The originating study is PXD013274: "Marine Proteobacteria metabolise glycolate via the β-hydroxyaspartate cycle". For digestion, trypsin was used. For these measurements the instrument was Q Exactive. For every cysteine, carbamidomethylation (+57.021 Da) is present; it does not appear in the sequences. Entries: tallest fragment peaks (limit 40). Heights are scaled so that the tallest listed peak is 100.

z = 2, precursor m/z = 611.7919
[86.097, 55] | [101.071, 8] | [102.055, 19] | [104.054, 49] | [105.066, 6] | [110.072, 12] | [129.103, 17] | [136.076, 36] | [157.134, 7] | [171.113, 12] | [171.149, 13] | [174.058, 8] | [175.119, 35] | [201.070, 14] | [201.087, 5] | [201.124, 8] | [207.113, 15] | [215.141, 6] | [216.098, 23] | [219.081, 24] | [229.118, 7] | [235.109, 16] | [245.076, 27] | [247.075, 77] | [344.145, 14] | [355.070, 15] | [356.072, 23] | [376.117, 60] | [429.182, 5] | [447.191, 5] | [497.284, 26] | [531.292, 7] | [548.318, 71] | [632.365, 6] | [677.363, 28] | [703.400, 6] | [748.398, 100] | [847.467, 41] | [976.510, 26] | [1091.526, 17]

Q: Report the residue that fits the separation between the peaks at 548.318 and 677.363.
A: Observed 129.045, residue mass 129.043, matched to glutamate (E).

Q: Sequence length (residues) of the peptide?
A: It has 10 residues.

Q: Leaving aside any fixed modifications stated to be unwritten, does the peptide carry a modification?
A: No.

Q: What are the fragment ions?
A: 748.398 y6, 247.075 b2, 548.318 y4, 376.117 b3, 86.097 imm(L/I), 104.054 imm(M), 847.467 y7, 136.076 imm(Y), 175.119 y1, 677.363 y5, 245.076 int DE, 976.510 y8, 219.081 a2, 102.055 imm(E), 344.145 int DEV, 171.113 int VA, 201.124 int EV-CO, 531.292 y4-NH3, 229.118 int EV, 201.087 int AE

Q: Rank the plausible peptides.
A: MDEVAEPYIR
Assignment confidence: 99%

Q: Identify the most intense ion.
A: The peak at m/z 748.398 belongs to y6, i.e. the last 6 residues (AEPYIR), charge 1+.

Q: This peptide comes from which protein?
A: Uridylate kinase (pyrH, A1B965), residues 113 to 122.

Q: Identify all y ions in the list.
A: y1, y4, y5, y6, y7 and y8.